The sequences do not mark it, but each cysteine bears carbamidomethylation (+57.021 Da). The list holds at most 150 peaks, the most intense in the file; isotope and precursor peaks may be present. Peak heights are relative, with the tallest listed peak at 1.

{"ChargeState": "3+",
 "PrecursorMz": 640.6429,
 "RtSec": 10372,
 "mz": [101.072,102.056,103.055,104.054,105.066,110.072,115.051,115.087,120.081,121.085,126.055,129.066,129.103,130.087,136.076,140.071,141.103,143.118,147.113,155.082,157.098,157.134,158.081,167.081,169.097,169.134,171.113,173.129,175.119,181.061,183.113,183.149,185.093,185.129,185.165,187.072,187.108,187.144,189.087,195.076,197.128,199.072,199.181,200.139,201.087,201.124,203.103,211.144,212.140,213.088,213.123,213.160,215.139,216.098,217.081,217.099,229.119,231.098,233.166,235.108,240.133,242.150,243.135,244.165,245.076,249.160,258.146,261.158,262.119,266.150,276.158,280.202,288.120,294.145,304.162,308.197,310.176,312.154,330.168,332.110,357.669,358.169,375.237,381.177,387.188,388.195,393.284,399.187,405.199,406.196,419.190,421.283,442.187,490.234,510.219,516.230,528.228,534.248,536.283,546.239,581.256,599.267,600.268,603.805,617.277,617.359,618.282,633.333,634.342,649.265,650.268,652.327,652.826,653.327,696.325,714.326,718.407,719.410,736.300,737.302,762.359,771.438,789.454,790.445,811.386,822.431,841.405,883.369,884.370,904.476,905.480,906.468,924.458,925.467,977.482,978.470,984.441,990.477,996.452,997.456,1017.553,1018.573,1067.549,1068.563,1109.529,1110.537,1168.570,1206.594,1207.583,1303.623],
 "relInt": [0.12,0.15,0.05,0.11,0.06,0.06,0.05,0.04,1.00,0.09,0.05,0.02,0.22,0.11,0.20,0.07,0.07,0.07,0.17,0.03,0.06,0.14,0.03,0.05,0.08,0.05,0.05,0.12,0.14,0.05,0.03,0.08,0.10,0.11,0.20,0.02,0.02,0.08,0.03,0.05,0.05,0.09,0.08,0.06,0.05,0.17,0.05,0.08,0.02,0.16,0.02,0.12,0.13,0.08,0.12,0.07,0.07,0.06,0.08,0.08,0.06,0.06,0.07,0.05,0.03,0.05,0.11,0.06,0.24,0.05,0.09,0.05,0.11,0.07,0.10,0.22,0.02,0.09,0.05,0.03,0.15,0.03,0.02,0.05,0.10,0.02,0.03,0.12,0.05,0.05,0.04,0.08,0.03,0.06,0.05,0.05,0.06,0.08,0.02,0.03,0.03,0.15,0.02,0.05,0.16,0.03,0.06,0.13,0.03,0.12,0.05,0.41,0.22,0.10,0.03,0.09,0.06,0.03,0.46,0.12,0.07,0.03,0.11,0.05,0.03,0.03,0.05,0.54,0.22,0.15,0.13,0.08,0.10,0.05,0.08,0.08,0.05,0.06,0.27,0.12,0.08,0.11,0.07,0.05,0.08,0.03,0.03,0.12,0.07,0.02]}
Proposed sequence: ETVSEAPPLLFSDEEEK - 0.99
Mods: none
Theoretical neutral mass: 1918.9048 Da
Matched intensity: 60%
Backbone bonds with an ion: 14 of 16
Neutral mass: 1918.907 Da
Order not fixed by the main ion series: E1-T2, S4-E5
Interpreted peaks: imm F (120.081); y7 (883.369); y6 (736.300); y11^2 (652.327); y8 (996.452); y11^2+i (652.826); internal PPL (308.197); y7+i (884.370); y1-H2O (129.103); y1 (147.113); internal TV (201.124); b2-H2O (213.088); b6 (617.277); a1 (102.056); b6-H2O (599.267); y6+i (737.302); y8+i (997.456); y10 (1206.594); b4-H2O (399.187); internal TV-CO (173.129); internal SE (217.081); y5 (649.265); internal SEA (288.120); y1-NH3 (130.087); y2-H2O (258.146); y3-H2O (387.188); b9 (924.458); y11^2+2i (653.327); b3-H2O (312.154); b7 (714.326); internal SE-H2O (199.072); imm F+i (121.085); y2 (276.158); internal LF-CO (233.166); internal PPLL (421.283); internal AP (169.097); internal PL-CO (183.149); y4 (534.248); internal PL (211.144); b9-H2O (906.468); y9 (1109.529); internal FS (235.108); internal FS-H2O (217.099); internal AP-CO (141.103); b5-H2O (528.228); b2 (231.098); internal LF (261.158); b6+i (618.282); b3 (330.168); y3^2 (203.103); y5+i (650.268); y3 (405.199); y10^2 (603.805); y4-H2O (516.230); internal APP (266.150); b9+i (925.467); internal EA (201.087); internal SDE (332.110); b8 (811.386); b7-H2O (696.325); internal TV-H2O (183.113); internal SE-CO (189.087); b5 (546.239); internal DE (245.076); y9+i (1110.537); y7^2 (442.187); y3-H2O+i (388.195); b6-H2O+i (600.268); y11 (1303.623); internal VS (187.108)

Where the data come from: The specimen is from Homo sapiens. Sample conditions: material: cell line; strain: IGROV1. The protease here was trypsin. Frag. method: HCD.